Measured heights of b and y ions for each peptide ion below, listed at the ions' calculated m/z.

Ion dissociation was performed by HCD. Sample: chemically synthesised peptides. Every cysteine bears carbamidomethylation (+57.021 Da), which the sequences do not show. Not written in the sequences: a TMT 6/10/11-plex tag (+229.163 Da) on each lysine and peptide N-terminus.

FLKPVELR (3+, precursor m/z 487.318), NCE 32
175.12 | 21 (y1)
288.20 | 69 (y2)
377.24 | 5 (b1)
424.29 | 25 (b3++)
472.82 | 1 (b4++)
485.82 | 3 (y6++)
490.32 | 2 (b2)
522.35 | 17 (b5++)
542.36 | 7 (y7++)
586.88 | 100 (b6++)
613.37 | 7 (y5)
643.42 | 13 (b7++)

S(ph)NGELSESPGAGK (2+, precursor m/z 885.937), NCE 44
376.28 | 61 (y1)
397.17 | 13 (b1)
433.30 | 56 (y2)
561.36 | 20 (y4)
658.41 | 100 (y5)
697.28 | 7 (b4)
745.44 | 27 (y6)
810.36 | 4 (b5)
961.52 | 9 (y8)

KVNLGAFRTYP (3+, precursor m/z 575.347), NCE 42
116.07 | 65 (y1)
279.13 | 16 (y2)
294.22 | 46 (b1++)
343.75 | 17 (b2++)
400.77 | 71 (b3++)
457.32 | 16 (b4++)
485.83 | 81 (b5++)
521.34 | 100 (b6++)
536.28 | 6 (y4)
587.43 | 10 (b1)
594.88 | 38 (b7++)
683.35 | 5 (y5)
754.39 | 8 (y6)
800.54 | 6 (b3)
811.41 | 31 (y7)
924.49 | 17 (y8)
1038.54 | 20 (y9)
1041.68 | 4 (b6)
1137.61 | 17 (y10)

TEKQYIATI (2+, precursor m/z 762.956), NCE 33
233.15 | 7 (y2)
304.19 | 1 (y3)
331.22 | 4 (b1)
460.26 | 5 (b2)
473.29 | 16 (b4++)
554.82 | 73 (b5++)
611.37 | 100 (b6++)
646.88 | 97 (b7++)
697.41 | 55 (b8++)
817.52 | 1 (b3)
945.58 | 2 (b4)
1065.65 | 3 (y7)
1108.64 | 3 (b5)
1194.69 | 1 (y8)
1221.72 | 2 (b6)
1292.76 | 2 (b7)

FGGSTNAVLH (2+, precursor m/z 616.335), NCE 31
156.08 | 100 (y1)
269.16 | 47 (y2)
368.23 | 4 (y3)
377.24 | 3 (b1)
434.26 | 1 (b2)
439.27 | 1 (y4)
491.28 | 2 (b3)
578.31 | 4 (b4)
679.36 | 5 (b5)
793.40 | 16 (b6)
855.43 | 1 (y9)
864.44 | 48 (b7)
963.51 | 55 (b8)
1076.59 | 35 (b9)

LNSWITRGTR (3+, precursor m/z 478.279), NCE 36
175.12 | 46 (y1)
245.15 | 3 (y4++)
276.17 | 3 (y2)
295.67 | 7 (y5++)
333.19 | 32 (y3)
343.25 | 16 (b1)
352.21 | 16 (y6++)
445.25 | 5 (y7++)
457.30 | 37 (b2)
488.77 | 9 (y8++)
544.33 | 100 (b3)
545.79 | 28 (y9++)
550.82 | 9 (b7++)
579.34 | 4 (b8++)
590.34 | 7 (y5)
629.86 | 23 (b9++)
703.42 | 13 (y6)
730.41 | 54 (b4)
843.49 | 10 (b5)
889.50 | 2 (y7)
944.54 | 3 (b6)
976.53 | 2 (y8)
1090.58 | 2 (y9)

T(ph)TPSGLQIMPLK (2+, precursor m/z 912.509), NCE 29
376.28 | 34 (y1)
411.18 | 58 (b1)
489.36 | 3 (y2)
512.23 | 29 (b2)
586.41 | 100 (y3)
609.28 | 2 (b3)
656.90 | 5 (y10++)
696.32 | 2 (b4)
717.45 | 37 (y4)
753.34 | 2 (b5)
830.54 | 13 (y5)
866.42 | 9 (b6)
958.60 | 12 (y6)
994.48 | 8 (b7)
1071.68 | 2 (y7)
1107.56 | 10 (b8)
1128.70 | 4 (y8)
1215.73 | 2 (y9)
1238.61 | 15 (b9)
1312.79 | 31 (y10)
1413.83 | 18 (y11)
1448.74 | 3 (b11)

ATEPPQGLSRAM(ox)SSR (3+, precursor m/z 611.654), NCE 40
175.12 | 30 (y1)
262.15 | 11 (y2)
301.21 | 14 (b1)
349.18 | 11 (y3)
402.26 | 17 (b2)
531.30 | 100 (b3)
628.35 | 14 (b4)
633.85 | 5 (b10++)
651.83 | 6 (y12++)
853.46 | 5 (b6)
910.48 | 8 (b7)
1110.60 | 3 (b9)

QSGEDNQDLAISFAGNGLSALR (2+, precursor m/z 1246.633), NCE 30
175.12 | 22 (y1)
288.20 | 3 (y2)
358.23 | 39 (b1)
359.24 | 7 (y3)
445.26 | 16 (b2)
446.27 | 11 (y4)
502.28 | 5 (b3)
616.38 | 11 (y6)
631.32 | 21 (b4)
695.40 | 6 (y14++)
730.42 | 5 (y7)
746.35 | 100 (b5)
787.44 | 24 (y8)
858.48 | 22 (y9)
860.39 | 10 (b6)
988.45 | 16 (b7)
1005.55 | 18 (y10)
1092.58 | 73 (y11)
1103.48 | 91 (b8)
1205.66 | 31 (y12)
1216.56 | 33 (b9)
1276.70 | 31 (y13)
1287.60 | 49 (b10)
1389.78 | 80 (y14)
1400.69 | 52 (b11)
1487.72 | 14 (b12)
1504.81 | 14 (y15)
1632.87 | 6 (y16)
1634.79 | 7 (b13)
1705.82 | 11 (b14)
1746.91 | 51 (y17)
1861.94 | 10 (y18)

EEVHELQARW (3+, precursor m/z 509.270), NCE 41
205.10 | 2 (y1)
359.21 | 18 (b1)
361.20 | 2 (y2)
362.70 | 13 (b4++)
427.22 | 8 (b5++)
432.24 | 5 (y3)
470.24 | 3 (y7++)
483.76 | 2 (b6++)
488.26 | 100 (b2)
560.29 | 12 (y4)
587.32 | 70 (b3)
673.38 | 25 (y5)
724.38 | 5 (b4)
802.42 | 26 (y6)
853.43 | 2 (b5)
939.48 | 4 (y7)

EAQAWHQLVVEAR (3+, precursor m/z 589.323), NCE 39
175.12 | 30 (y1)
246.16 | 69 (y2)
359.21 | 13 (b1)
375.20 | 8 (y3)
430.25 | 17 (b2)
474.27 | 17 (y4)
476.27 | 10 (y8++)
476.75 | 25 (b6++)
540.77 | 36 (b7++)
558.31 | 64 (b3)
573.34 | 34 (y5)
597.32 | 13 (b8++)
629.35 | 100 (b4)
646.85 | 4 (b9++)
686.42 | 45 (y6)
696.39 | 2 (b10++)
814.48 | 44 (y7)
815.42 | 40 (b5)
951.54 | 13 (y8)
1137.62 | 1 (y9)

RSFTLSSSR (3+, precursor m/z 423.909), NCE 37
175.12 | 38 (y1)
193.64 | 17 (b1++)
237.16 | 10 (b2++)
262.15 | 9 (y2)
310.69 | 4 (b3++)
349.18 | 24 (y3)
361.21 | 16 (b4++)
417.76 | 12 (b5++)
436.22 | 100 (y4)
461.27 | 20 (b6++)
473.30 | 2 (b2)
504.79 | 8 (b7++)
548.30 | 8 (b8++)
549.30 | 45 (y5)
620.37 | 2 (b3)
650.35 | 15 (y6)
721.42 | 4 (b4)
797.42 | 5 (y7)
834.50 | 2 (b5)
884.45 | 9 (y8)
921.54 | 1 (b6)